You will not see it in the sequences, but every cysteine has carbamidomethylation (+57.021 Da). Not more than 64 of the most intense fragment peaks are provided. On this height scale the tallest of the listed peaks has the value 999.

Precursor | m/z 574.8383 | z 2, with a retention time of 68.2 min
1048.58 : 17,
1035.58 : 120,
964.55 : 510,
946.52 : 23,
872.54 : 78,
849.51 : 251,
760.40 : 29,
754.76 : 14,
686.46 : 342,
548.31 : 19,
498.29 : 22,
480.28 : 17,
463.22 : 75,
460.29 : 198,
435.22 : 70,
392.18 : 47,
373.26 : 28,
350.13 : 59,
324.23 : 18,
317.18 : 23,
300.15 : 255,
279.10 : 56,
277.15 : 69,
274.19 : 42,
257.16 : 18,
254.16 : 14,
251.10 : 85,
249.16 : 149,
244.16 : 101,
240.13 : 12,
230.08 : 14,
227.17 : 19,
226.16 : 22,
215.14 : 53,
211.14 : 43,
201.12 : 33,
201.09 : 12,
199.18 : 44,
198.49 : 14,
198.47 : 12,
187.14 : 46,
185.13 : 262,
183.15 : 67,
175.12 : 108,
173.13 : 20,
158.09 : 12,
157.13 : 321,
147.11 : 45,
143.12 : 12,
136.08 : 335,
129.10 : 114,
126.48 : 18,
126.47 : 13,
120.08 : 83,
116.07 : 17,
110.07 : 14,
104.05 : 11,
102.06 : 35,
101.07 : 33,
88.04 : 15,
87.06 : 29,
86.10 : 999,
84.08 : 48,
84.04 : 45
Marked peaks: 175.12 -> y1 +R; 274.19 -> y2 +V; 373.26 -> y3 +V; 460.29 -> y4 +S; 686.46 -> y6 +LL; 849.51 -> y7 +Y; 964.55 -> y8 +D; 1035.58 -> y9 +A; 185.13 -> b2 +LA; 300.15 -> b3 +D; 463.22 -> b4 +Y; 158.09 -> y1-NH3; 257.16 -> y2-NH3; 157.13 -> a2; 435.22 -> a4; 173.13 -> int LS-CO; 199.18 -> int LL-CO; 201.12 -> int LS; 227.17 -> int LL; 249.16 -> int YL-CO; 251.10 -> int DY-CO; 277.15 -> int YL; 279.10 -> int DY; 350.13 -> int ADY; 392.18 -> int DYL; 86.10 -> immonium L/I; 88.04 -> immonium D; 136.08 -> immonium Y
Ranking: {"LADYLLSVVR": "99%"}
Formula: C53H89N13O15
Mass error: +1.7 ppm
Share of listed intensity explained: 79%
Cleavages seen: 8 of 9
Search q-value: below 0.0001
Taxon: Sordaria macrospora
Neutral mass: 1147.662 Da
Residues whose order the peaks leave open: none

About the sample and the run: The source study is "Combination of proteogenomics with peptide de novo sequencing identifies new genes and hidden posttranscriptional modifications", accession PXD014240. organism=Sordaria macrospora. Enzyme used for proteolysis: trypsin.